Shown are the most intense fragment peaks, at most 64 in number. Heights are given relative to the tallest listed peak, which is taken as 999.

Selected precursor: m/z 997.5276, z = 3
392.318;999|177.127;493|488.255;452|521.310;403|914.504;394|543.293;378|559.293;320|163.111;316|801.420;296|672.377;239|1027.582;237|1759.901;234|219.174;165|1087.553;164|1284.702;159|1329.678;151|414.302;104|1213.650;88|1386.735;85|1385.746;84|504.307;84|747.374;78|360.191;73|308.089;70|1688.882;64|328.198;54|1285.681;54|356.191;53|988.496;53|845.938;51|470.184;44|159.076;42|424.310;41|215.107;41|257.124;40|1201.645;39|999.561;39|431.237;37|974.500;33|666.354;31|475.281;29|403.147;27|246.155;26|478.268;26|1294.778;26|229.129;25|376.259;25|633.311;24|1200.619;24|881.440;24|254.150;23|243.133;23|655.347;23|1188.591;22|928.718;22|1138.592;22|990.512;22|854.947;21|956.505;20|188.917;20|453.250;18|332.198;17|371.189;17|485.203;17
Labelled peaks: {"246.16": "y2", "431.24": "y4", "488.26": "y5", "559.29": "y6", "672.38": "y7", "801.42": "y8", "914.50": "y9", "1027.58": "y10", "1213.65": "y11", "1284.70": "y12", "1385.75": "y13", "1138.59": "y21^2", "356.19": "b5", "453.25": "b6", "988.50": "b11", "1087.55": "b12", "1329.68": "b14", "229.13": "y2-17", "655.35": "y7-17", "1688.88": "b17-18", "1759.90": "b18-18", "328.20": "a5", "243.13": "internal LE", "257.12": "internal NAA", "360.19": "internal PVY", "371.19": "internal AE[Carbamidomethyl]I"}
Best match: VGAGAPVYMAAVLEYLTAE[Carbamidomethyl]ILELAGNAAR (90%)
Molecular formula: C134H216N34O41S; Error: +0.9 ppm; Explained intensity: 46%; Bonds covered: 17 of 28; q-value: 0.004; Observed mass: 2989.561 Da; Stretches of unproven order: V1-A5, V7-Y8, M9-A11, L13-E14, Y15-L16, N26-A27, A28-R29

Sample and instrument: organism=Homo sapiens. Digestion: trypsin. Analysis was carried out on Q Exactive.